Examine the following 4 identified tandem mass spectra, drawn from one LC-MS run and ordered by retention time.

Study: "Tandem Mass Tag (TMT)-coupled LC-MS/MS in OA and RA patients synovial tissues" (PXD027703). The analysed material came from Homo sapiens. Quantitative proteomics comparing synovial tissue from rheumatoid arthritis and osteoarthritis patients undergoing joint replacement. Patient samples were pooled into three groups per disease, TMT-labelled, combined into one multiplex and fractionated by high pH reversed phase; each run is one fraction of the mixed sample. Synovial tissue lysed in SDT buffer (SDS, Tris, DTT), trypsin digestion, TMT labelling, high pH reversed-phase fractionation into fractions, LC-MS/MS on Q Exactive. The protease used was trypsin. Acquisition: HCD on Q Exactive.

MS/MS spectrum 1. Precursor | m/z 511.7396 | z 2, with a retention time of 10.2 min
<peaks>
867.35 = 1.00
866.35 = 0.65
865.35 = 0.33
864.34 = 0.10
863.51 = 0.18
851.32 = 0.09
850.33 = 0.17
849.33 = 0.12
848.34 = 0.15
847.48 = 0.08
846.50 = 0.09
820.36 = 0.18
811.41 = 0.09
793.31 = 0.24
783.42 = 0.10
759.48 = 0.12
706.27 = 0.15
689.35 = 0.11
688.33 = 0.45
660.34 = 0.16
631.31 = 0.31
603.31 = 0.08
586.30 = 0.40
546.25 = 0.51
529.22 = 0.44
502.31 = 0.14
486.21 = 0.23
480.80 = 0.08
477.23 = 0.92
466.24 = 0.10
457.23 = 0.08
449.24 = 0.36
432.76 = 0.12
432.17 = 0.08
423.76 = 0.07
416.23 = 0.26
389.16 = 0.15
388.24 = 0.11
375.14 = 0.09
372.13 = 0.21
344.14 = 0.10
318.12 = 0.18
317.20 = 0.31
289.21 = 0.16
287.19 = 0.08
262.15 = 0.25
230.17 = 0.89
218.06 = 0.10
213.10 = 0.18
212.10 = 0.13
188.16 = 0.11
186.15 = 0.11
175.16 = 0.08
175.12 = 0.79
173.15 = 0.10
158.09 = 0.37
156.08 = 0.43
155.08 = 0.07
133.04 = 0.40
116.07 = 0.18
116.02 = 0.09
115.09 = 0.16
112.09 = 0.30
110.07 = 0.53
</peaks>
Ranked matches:
* (tmt)-SC(cam)PGGC(cam)R	confident, 99%
Protein match: Tenascin-X (TNXB, P22105)
Protein's organism: Homo sapiens
Order taken from the database: P3-G4
Identified fragments:
<peaks>
867.35 = 1.00 (n/a)
866.35 = 0.65 (n/a)
865.35 = 0.33 (n/a)
864.34 = 0.10 (n/a)
863.51 = 0.18 (n/a)
851.32 = 0.09 (n/a)
850.33 = 0.17 (n/a)
849.33 = 0.12 (n/a)
848.34 = 0.15 (n/a)
847.48 = 0.08 (n/a)
846.50 = 0.09 (n/a)
820.36 = 0.18 (n/a)
811.41 = 0.09 (n/a)
793.31 = 0.24 (n/a)
783.42 = 0.10 (n/a)
759.48 = 0.12 (n/a)
706.27 = 0.15 (y6)
689.35 = 0.11 (n/a)
688.33 = 0.45 (b5)
660.34 = 0.16 (a5)
631.31 = 0.31 (b4)
603.31 = 0.08 (n/a)
586.30 = 0.40 (n/a)
546.25 = 0.51 (y5)
529.22 = 0.44 (y5-NH3)
502.31 = 0.14 (n/a)
486.21 = 0.23 (n/a)
480.80 = 0.08 (n/a)
477.23 = 0.92 (b2)
466.24 = 0.10 (n/a)
457.23 = 0.08 (n/a)
449.24 = 0.36 (a2)
432.76 = 0.12 (n/a)
432.17 = 0.08 (y4-NH3)
423.76 = 0.07 (n/a)
416.23 = 0.26 (n/a)
389.16 = 0.15 (n/a)
388.24 = 0.11 (n/a)
375.14 = 0.09 (y3-NH3)
372.13 = 0.21 (internal C(cam)PGG)
344.14 = 0.10 (n/a)
318.12 = 0.18 (y2-NH3)
317.20 = 0.31 (b1)
289.21 = 0.16 (a1)
287.19 = 0.08 (n/a)
262.15 = 0.25 (n/a)
230.17 = 0.89 (intact tag)
218.06 = 0.10 (n/a)
213.10 = 0.18 (n/a)
212.10 = 0.13 (internal PGG)
188.16 = 0.11 (n/a)
186.15 = 0.11 (n/a)
175.16 = 0.08 (n/a)
175.12 = 0.79 (y1)
173.15 = 0.10 (n/a)
158.09 = 0.37 (y1-NH3)
156.08 = 0.43 (n/a)
155.08 = 0.07 (n/a)
133.04 = 0.40 (C(cam) immonium)
116.07 = 0.18 (n/a)
116.02 = 0.09 (n/a)
115.09 = 0.16 (n/a)
112.09 = 0.30 (R-NH3 immonium)
110.07 = 0.53 (n/a)
</peaks>

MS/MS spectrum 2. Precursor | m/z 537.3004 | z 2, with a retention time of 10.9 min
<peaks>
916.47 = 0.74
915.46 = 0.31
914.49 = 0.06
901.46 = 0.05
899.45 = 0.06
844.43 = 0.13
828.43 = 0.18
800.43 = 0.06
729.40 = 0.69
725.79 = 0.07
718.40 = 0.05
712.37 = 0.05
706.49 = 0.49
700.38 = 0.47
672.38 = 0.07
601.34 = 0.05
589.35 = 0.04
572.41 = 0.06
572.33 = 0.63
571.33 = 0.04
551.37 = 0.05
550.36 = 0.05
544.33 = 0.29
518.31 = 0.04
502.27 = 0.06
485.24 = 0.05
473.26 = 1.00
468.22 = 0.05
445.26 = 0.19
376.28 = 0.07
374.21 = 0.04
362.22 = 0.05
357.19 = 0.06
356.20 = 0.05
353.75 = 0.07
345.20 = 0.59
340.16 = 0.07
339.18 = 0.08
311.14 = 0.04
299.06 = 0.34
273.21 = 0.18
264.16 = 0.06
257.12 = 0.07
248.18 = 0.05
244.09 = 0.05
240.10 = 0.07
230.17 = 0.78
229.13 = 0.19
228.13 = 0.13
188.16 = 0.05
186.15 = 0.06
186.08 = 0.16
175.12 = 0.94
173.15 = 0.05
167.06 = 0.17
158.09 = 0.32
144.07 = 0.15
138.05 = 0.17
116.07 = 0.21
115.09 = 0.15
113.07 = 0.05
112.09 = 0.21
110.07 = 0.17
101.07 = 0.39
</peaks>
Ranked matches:
* (tmt)-DQVQQAR	confident, 99%
Protein match: Perilipin-3 (PLIN3, O60664)
Protein's organism: Homo sapiens
Order taken from the database: none
Identified fragments:
<peaks>
916.47 = 0.74 (n/a)
915.46 = 0.31 (n/a)
914.49 = 0.06 (n/a)
901.46 = 0.05 (n/a)
899.45 = 0.06 (n/a)
844.43 = 0.13 (n/a)
828.43 = 0.18 (b5)
800.43 = 0.06 (n/a)
729.40 = 0.69 (y6)
725.79 = 0.07 (n/a)
718.40 = 0.05 (n/a)
712.37 = 0.05 (y6-NH3)
706.49 = 0.49 (n/a)
700.38 = 0.47 (b4)
672.38 = 0.07 (n/a)
601.34 = 0.05 (y5)
589.35 = 0.04 (n/a)
572.41 = 0.06 (n/a)
572.33 = 0.63 (b3)
571.33 = 0.04 (n/a)
551.37 = 0.05 (n/a)
550.36 = 0.05 (n/a)
544.33 = 0.29 (a3)
518.31 = 0.04 (n/a)
502.27 = 0.06 (y4)
485.24 = 0.05 (y4-NH3)
473.26 = 1.00 (b2)
468.22 = 0.05 (n/a)
445.26 = 0.19 (a2)
376.28 = 0.07 (n/a)
374.21 = 0.04 (y3)
362.22 = 0.05 (n/a)
357.19 = 0.06 (y3-NH3)
356.20 = 0.05 (internal QVQ)
353.75 = 0.07 (n/a)
345.20 = 0.59 (b1)
340.16 = 0.07 (n/a)
339.18 = 0.08 (n/a)
311.14 = 0.04 (n/a)
299.06 = 0.34 (n/a)
273.21 = 0.18 (n/a)
264.16 = 0.06 (n/a)
257.12 = 0.07 (internal QQ)
248.18 = 0.05 (n/a)
244.09 = 0.05 (n/a)
240.10 = 0.07 (n/a)
230.17 = 0.78 (intact tag)
229.13 = 0.19 (y2-NH3)
228.13 = 0.13 (internal QV)
188.16 = 0.05 (n/a)
186.15 = 0.06 (n/a)
186.08 = 0.16 (n/a)
175.12 = 0.94 (y1)
173.15 = 0.05 (n/a)
167.06 = 0.17 (n/a)
158.09 = 0.32 (y1-NH3)
144.07 = 0.15 (n/a)
138.05 = 0.17 (n/a)
116.07 = 0.21 (n/a)
115.09 = 0.15 (n/a)
113.07 = 0.05 (n/a)
112.09 = 0.21 (R-NH3 immonium)
110.07 = 0.17 (n/a)
101.07 = 0.39 (Q immonium)
</peaks>

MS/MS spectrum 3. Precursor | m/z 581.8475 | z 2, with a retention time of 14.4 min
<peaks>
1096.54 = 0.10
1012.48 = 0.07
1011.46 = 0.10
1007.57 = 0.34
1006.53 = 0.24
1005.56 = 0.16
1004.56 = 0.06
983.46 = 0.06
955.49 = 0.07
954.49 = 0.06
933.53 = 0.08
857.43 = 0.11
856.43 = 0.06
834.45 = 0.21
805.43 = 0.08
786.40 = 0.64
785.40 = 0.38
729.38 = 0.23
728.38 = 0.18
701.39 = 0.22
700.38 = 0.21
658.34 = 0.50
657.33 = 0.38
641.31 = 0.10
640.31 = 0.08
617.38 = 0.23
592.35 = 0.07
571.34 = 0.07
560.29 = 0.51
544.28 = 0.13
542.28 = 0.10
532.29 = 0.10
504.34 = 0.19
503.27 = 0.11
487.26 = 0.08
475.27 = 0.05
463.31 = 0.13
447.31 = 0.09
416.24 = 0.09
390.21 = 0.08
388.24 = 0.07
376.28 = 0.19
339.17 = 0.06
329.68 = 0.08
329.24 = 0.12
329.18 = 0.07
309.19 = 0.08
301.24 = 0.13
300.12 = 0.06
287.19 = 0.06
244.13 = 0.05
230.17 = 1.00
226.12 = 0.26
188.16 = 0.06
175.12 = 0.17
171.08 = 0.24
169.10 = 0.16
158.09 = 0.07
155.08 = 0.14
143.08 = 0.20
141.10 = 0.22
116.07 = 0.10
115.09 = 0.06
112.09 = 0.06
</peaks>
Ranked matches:
* (tmt)-VGGQESK(tmt)	fairly confident, 90%
Protein match: Tenascin-X (TNXB, P22105)
Protein's organism: Homo sapiens
Order taken from the database: G2-Q4
Identified fragments:
<peaks>
1096.54 = 0.10 (n/a)
1012.48 = 0.07 (n/a)
1011.46 = 0.10 (n/a)
1007.57 = 0.34 (n/a)
1006.53 = 0.24 (n/a)
1005.56 = 0.16 (n/a)
1004.56 = 0.06 (n/a)
983.46 = 0.06 (n/a)
955.49 = 0.07 (n/a)
954.49 = 0.06 (n/a)
933.53 = 0.08 (n/a)
857.43 = 0.11 (n/a)
856.43 = 0.06 (n/a)
834.45 = 0.21 (y6)
805.43 = 0.08 (n/a)
786.40 = 0.64 (n/a)
785.40 = 0.38 (n/a)
729.38 = 0.23 (n/a)
728.38 = 0.18 (n/a)
701.39 = 0.22 (n/a)
700.38 = 0.21 (b5)
658.34 = 0.50 (n/a)
657.33 = 0.38 (n/a)
641.31 = 0.10 (n/a)
640.31 = 0.08 (n/a)
617.38 = 0.23 (n/a)
592.35 = 0.07 (y3)
571.34 = 0.07 (b4)
560.29 = 0.51 (n/a)
544.28 = 0.13 (n/a)
542.28 = 0.10 (n/a)
532.29 = 0.10 (n/a)
504.34 = 0.19 (n/a)
503.27 = 0.11 (n/a)
487.26 = 0.08 (n/a)
475.27 = 0.05 (n/a)
463.31 = 0.13 (y2)
447.31 = 0.09 (n/a)
416.24 = 0.09 (n/a)
390.21 = 0.08 (n/a)
388.24 = 0.07 (n/a)
376.28 = 0.19 (y1)
339.17 = 0.06 (n/a)
329.68 = 0.08 (n/a)
329.24 = 0.12 (b1)
329.18 = 0.07 (n/a)
309.19 = 0.08 (n/a)
301.24 = 0.13 (a1)
300.12 = 0.06 (n/a)
287.19 = 0.06 (n/a)
244.13 = 0.05 (n/a)
230.17 = 1.00 (intact tag)
226.12 = 0.26 (n/a)
188.16 = 0.06 (n/a)
175.12 = 0.17 (n/a)
171.08 = 0.24 (n/a)
169.10 = 0.16 (n/a)
158.09 = 0.07 (n/a)
155.08 = 0.14 (n/a)
143.08 = 0.20 (n/a)
141.10 = 0.22 (n/a)
116.07 = 0.10 (n/a)
115.09 = 0.06 (n/a)
112.09 = 0.06 (n/a)
</peaks>

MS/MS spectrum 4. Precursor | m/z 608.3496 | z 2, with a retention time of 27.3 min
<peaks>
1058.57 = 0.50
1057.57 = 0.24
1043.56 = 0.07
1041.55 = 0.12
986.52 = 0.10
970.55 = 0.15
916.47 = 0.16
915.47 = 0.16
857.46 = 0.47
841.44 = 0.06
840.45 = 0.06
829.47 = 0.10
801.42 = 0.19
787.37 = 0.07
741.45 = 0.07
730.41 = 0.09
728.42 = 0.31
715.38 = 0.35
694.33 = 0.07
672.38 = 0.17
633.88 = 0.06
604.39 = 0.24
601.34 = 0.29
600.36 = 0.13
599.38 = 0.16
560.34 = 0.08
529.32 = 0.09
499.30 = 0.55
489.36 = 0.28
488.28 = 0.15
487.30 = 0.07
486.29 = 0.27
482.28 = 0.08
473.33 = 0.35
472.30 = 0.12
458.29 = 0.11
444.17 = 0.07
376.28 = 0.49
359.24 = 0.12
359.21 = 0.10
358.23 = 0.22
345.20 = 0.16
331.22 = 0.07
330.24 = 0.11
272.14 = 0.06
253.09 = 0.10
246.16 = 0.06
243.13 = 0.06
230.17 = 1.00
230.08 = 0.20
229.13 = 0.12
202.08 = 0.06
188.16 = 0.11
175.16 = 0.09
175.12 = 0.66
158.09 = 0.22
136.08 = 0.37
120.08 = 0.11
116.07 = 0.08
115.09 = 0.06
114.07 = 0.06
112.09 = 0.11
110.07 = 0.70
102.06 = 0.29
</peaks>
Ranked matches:
* (tmt)-QQLEELAR	confident, 99%
Protein match: Glutathione synthetase (GSS, P48637)
Protein's organism: Homo sapiens
Order taken from the database: none
Identified fragments:
<peaks>
1058.57 = 0.50 (n/a)
1057.57 = 0.24 (n/a)
1043.56 = 0.07 (n/a)
1041.55 = 0.12 (n/a)
986.52 = 0.10 (n/a)
970.55 = 0.15 (b6)
916.47 = 0.16 (n/a)
915.47 = 0.16 (n/a)
857.46 = 0.47 (b5)
841.44 = 0.06 (y7-NH3)
840.45 = 0.06 (n/a)
829.47 = 0.10 (a5)
801.42 = 0.19 (n/a)
787.37 = 0.07 (n/a)
741.45 = 0.07 (n/a)
730.41 = 0.09 (y6)
728.42 = 0.31 (b4)
715.38 = 0.35 (n/a)
694.33 = 0.07 (n/a)
672.38 = 0.17 (n/a)
633.88 = 0.06 (n/a)
604.39 = 0.24 (n/a)
601.34 = 0.29 (n/a)
600.36 = 0.13 (n/a)
599.38 = 0.16 (b3)
560.34 = 0.08 (n/a)
529.32 = 0.09 (n/a)
499.30 = 0.55 (n/a)
489.36 = 0.28 (n/a)
488.28 = 0.15 (y4)
487.30 = 0.07 (n/a)
486.29 = 0.27 (b2)
482.28 = 0.08 (n/a)
473.33 = 0.35 (n/a)
472.30 = 0.12 (n/a)
458.29 = 0.11 (n/a)
444.17 = 0.07 (n/a)
376.28 = 0.49 (n/a)
359.24 = 0.12 (y3)
359.21 = 0.10 (n/a)
358.23 = 0.22 (b1)
345.20 = 0.16 (n/a)
331.22 = 0.07 (n/a)
330.24 = 0.11 (a1)
272.14 = 0.06 (n/a)
253.09 = 0.10 (n/a)
246.16 = 0.06 (y2)
243.13 = 0.06 (n/a)
230.17 = 1.00 (intact tag)
230.08 = 0.20 (n/a)
229.13 = 0.12 (y2-NH3)
202.08 = 0.06 (n/a)
188.16 = 0.11 (n/a)
175.16 = 0.09 (n/a)
175.12 = 0.66 (y1)
158.09 = 0.22 (y1-NH3)
136.08 = 0.37 (n/a)
120.08 = 0.11 (n/a)
116.07 = 0.08 (n/a)
115.09 = 0.06 (n/a)
114.07 = 0.06 (n/a)
112.09 = 0.11 (R-NH3 immonium)
110.07 = 0.70 (n/a)
102.06 = 0.29 (E immonium)
</peaks>